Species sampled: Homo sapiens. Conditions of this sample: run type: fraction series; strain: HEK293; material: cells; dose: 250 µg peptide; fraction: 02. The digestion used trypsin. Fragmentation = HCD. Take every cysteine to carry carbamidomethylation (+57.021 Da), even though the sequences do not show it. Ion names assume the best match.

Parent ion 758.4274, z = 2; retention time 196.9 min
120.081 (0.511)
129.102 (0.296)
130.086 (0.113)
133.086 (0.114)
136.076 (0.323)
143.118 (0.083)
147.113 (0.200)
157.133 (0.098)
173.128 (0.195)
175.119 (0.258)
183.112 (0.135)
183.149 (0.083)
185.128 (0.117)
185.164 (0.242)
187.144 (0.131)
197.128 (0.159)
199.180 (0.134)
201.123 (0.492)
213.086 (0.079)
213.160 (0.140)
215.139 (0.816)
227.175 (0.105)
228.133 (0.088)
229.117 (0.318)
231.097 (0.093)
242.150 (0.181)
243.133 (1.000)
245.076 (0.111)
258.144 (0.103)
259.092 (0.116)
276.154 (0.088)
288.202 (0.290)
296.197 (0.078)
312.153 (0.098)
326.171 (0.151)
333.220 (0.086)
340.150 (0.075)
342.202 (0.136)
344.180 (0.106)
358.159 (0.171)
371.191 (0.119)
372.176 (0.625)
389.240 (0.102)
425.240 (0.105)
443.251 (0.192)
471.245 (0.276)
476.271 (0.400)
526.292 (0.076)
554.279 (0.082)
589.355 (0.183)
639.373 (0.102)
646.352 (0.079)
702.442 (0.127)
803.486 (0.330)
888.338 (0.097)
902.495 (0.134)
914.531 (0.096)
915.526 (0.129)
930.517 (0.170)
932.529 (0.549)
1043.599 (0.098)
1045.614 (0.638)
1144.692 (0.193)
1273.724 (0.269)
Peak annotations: [(243.133, "b2"), (215.139, "a2"), (1045.614, "y9"), (372.176, "b3"), (932.529, "y8"), (201.123, "LS internal"), (476.271, "y4"), (803.486, "y7"), (229.117, "EV internal"), (129.102, "y1-H2O"), (471.245, "b4"), (1273.724, "y11"), (185.164, "VI-CO internal"), (147.113, "y1"), (173.128, "LS-CO internal"), (1144.692, "y10"), (443.251, "a4"), (589.355, "y5"), (358.159, "Q(+0.98)EV internal"), (213.160, "VI internal"), (342.202, "EVI internal"), (183.112, "LS-H2O internal"), (199.180, "LL-CO internal"), (702.442, "y6"), (259.092, "Q(+0.98)E internal"), (130.086, "y1-NH3"), (344.180, "a3"), (227.175, "LL internal"), (258.144, "y2-H2O"), (389.240, "y3"), (231.097, "ET internal"), (276.154, "y2"), (213.086, "ET-H2O internal"), (340.150, "Q(+0.98)EV-H2O internal")]
Putative peptide: LQ(+0.98)EVIETLLSLEK 0.99
Elemental formula: C68H118N14O24 | Monoisotopic mass: 1514.8443 Da | Cleavages seen: 11 of 12 | Protein: 26S proteasome non-ATPase regulatory subunit 12 (PSMD12, O00232) | Residues: 40-52 | Precursor neutral mass: 1514.840 Da | Order not shown by the fragments: L1-Q2